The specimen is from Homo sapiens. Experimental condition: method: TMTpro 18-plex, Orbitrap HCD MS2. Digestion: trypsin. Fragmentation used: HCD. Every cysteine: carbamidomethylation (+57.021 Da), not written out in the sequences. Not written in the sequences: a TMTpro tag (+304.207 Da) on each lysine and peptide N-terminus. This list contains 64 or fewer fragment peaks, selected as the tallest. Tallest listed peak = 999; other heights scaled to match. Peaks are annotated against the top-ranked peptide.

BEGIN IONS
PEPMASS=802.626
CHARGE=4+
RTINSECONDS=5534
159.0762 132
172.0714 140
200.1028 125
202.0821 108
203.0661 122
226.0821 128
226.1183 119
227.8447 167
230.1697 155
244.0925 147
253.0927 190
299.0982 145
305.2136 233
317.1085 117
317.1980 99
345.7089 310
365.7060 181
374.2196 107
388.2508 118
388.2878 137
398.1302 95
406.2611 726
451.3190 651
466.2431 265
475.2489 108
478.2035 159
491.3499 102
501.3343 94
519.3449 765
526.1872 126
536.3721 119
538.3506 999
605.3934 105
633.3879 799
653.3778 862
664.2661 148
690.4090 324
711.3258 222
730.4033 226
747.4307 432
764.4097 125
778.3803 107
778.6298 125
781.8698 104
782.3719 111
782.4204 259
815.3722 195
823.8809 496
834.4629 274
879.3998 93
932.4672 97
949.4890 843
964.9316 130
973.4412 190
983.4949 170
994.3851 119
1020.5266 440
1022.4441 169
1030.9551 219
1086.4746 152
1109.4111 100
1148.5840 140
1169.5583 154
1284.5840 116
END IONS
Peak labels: 451.3190 y1 +K; 538.3506 y2 +S; 653.3778 y3 +D; 782.4204 y4 +E; 983.4949 y6 +SN; 1169.5583 y8 +GE; 406.2611 b1 +T; 519.3449 b2 +L; 633.3879 b3 +N; 690.4090 b4 +G; 747.4307 b5 +G; 834.4629 b6 +S; 949.4890 b7 +D; 1020.5266 b8 +A; 1148.5840 b9 +Q; 764.4097 y4-18; 501.3343 b2-18; 730.4033 b5-17; 932.4672 b7-17; 491.3499 a2; 605.3934 a3; 172.0714 int. NG; 200.1028 int. AQ; 202.0821 int. SN; 203.0661 int. SD; 226.1183 int. QP; 244.0925 int. QD; 317.1085 int. GGSD; 305.2136 tag ion
Candidate sequences:
  TLNGGSDAQDGNQPQHNGESNEDSK (prob. 90%)
Modified residues: only the fixed ones
Elemental formula: C116[13C]14H205N37[15N]4O53
Calculated mass: 3206.4957 Da
Share of listed intensity explained: 64%
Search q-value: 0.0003
Protein: PC4 and SFRS1-interacting protein (PSIP1, O75475)